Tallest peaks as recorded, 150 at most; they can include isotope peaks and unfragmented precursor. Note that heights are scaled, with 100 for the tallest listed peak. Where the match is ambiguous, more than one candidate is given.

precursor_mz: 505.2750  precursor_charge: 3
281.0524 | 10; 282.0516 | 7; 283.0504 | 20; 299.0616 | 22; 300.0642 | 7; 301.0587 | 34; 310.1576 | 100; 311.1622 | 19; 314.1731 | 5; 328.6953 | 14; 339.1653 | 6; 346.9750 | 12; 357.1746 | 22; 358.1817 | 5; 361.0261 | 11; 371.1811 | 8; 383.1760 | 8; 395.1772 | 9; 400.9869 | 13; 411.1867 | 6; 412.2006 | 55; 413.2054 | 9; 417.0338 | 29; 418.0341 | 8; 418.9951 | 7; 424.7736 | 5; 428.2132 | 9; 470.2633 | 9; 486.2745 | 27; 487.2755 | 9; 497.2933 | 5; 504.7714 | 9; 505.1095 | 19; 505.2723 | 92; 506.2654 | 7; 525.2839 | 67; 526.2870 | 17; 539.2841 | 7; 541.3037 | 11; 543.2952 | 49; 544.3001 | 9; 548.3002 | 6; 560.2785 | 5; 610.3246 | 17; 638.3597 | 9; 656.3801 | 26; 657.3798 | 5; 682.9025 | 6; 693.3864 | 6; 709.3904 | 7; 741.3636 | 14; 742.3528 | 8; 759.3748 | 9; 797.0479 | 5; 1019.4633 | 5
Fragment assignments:
486.2745  y2
543.2952  y3
656.3801  y4
328.6953  y4++
357.1746  b3
470.2633  b4
541.3037  b5
759.3748  b7
525.2839  y3-H2O
339.1653  b3-H2O
741.3636  b7-H2O
742.3528  b7-NH3
314.1731  internal EIA
428.2132  internal NEIA
358.1817  b3 isotope
487.2755  y2 isotope
526.2870  y3-H2O isotope
544.3001  y3 isotope
657.3798  y4 isotope
Assignment: LNEIAMSVIGK(bio)I [probable]
Theoretical neutral mass: 1512.8044 Da
Precursor error: -0.8 ppm
Explained intensity: 35%
Backbone bonds with an ion: 7 of 11
Taxon: Myxococcus xanthus
Order not shown by the fragments: L1-E3, M6-S7, K11-I12

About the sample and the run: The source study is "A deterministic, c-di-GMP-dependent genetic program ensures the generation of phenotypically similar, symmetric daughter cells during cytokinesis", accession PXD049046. The specimen is from Myxococcus xanthus. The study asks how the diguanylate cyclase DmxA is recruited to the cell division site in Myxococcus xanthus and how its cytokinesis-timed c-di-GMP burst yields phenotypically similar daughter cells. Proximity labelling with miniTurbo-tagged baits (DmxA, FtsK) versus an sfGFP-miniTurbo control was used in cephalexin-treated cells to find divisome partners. Experimental condition: material: cells; treatment: biotin 100 µM and cephalexin 35 µg/ml; time: 4 h; medium: 1% CTT liquid medium; extract: streptavidin enrichment of biotinylated proteins, on-bead tryptic digest. Peptides were generated by digestion with trypsin. The instrument was Orbitrap Exploris 480, and the fragmentation method was HCD.